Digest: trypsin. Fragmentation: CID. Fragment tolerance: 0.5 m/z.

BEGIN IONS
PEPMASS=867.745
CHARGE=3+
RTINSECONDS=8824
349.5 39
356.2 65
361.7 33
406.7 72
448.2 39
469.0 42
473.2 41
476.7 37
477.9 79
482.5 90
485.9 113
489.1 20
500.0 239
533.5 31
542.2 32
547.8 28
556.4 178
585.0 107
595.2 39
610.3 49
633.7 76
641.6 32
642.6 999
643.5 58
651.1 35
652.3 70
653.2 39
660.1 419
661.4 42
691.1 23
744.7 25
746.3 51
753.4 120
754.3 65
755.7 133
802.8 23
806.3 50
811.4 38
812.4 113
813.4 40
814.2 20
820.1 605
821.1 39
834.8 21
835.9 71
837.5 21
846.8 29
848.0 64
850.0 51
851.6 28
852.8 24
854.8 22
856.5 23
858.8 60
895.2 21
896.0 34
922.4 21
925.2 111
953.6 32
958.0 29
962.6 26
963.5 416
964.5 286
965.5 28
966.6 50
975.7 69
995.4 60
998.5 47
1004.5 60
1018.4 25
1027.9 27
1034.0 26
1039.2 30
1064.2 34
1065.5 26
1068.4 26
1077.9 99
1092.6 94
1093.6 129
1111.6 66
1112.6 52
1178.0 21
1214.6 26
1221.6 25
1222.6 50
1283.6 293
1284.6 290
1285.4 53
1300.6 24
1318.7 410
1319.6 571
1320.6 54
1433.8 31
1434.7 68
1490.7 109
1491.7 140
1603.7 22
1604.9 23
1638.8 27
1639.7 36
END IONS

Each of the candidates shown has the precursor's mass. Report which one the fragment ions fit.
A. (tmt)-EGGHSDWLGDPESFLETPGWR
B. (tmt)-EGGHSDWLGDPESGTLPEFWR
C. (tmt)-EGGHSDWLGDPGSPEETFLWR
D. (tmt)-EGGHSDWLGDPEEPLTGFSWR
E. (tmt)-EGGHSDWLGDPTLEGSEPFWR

D, that is, (tmt)-EGGHSDWLGDPEEPLTGFSWR. In terms of matched b and y ions, the counts are 26 for A, 25 for B, 28 for C, 36 for D and 24 for E.

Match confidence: almost certain, 99%
Peak annotations:
* 448.2 = y3+
* 473.2 = b3+
* 482.5 = y8++
* 500.0 = b7++
* 556.4 = b8++
* 585.0 = b9++
* 595.2 = y4+
* 610.3 = b4+
* 642.6 = b10++
* 652.3 = y5+
* 653.2 = y5+ iso1
* 660.1 = y11++
* 753.4 = y6+
* 754.3 = y6+ iso1
* 755.7 = b12++
* 812.4 = b6+
* 813.4 = b6+ iso1
* 820.1 = b13++
* 925.2 = b15++
* 963.5 = y8+
* 964.5 = y8+ iso1
* 998.5 = b7+
* 1077.9 = b18++
* 1092.6 = y9+
* 1093.6 = y19++ or b8-H2O+
* 1111.6 = b8+
* 1112.6 = b8+ iso1
* 1221.6 = y10+
* 1283.6 = b10+
* 1284.6 = b10+ iso1
* 1318.7 = y11+
* 1433.8 = y12+
* 1490.7 = y13+
* 1491.7 = b12-H2O+
* 1638.8 = b13+